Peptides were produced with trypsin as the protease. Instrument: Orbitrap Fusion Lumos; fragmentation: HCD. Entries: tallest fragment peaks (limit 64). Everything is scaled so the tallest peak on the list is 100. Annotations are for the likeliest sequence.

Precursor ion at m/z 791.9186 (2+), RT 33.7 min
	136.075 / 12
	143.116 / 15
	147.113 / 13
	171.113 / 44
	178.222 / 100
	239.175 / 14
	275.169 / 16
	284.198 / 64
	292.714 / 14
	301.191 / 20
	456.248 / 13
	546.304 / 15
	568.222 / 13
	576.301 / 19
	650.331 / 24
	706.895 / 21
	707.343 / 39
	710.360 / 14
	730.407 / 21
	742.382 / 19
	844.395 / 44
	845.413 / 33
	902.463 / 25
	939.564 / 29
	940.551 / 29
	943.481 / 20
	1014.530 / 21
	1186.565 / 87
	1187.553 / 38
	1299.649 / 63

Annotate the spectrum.
147.113 y1 +K, 275.169 y2 +Q, 576.301 y5 +TEA, 707.343 y6 +M, 844.395 y7 +H, 943.481 y8 +V, 1186.565 y11 +GDA, 1299.649 y12 +L, 650.331 y12^2, 742.382 y14^2 +AI, 171.113 b2 +VA, 284.198 b3 +I, 710.360 b14-NH3^2, 143.116 a2

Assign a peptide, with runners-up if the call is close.
VAILGDAVHMTEAQK
Posterior probability: 99%

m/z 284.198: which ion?
The m/z 284.198 peak is b3, meaning the first 3 residues (VAI), charge 1+.

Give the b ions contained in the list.
b2 and b3.

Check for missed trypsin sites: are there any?
There are none.